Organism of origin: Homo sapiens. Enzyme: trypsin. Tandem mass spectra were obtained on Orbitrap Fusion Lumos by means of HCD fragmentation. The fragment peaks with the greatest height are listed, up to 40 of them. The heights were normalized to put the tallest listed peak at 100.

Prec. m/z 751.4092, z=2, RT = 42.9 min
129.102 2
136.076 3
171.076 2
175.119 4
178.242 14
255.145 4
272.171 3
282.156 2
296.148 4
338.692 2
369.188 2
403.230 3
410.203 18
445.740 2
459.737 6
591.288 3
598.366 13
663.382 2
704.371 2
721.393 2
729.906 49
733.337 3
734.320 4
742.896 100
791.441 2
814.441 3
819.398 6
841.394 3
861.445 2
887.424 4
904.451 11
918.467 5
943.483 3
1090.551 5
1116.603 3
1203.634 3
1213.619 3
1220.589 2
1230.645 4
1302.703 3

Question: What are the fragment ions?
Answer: y1 +R 175.119 | y2 +P 272.171 | y5 +LVN 598.366 | y7 +TD 814.441 | y8 +E 943.483 | y9 +F 1090.551 | y10 +L 1203.634 | y11 +V 1302.703 | b7 904.451 | b9 +LV 1116.603 | b10 +N 1230.645 | y2-NH3 255.145 | y3-NH3 369.188 | b2-NH3 282.156 | b7-NH3 887.424 | b10-NH3 1213.619 | parent-NH3++ 742.896

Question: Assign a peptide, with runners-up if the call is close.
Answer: [Carbamyl]-RVLFETDLVNPR 85%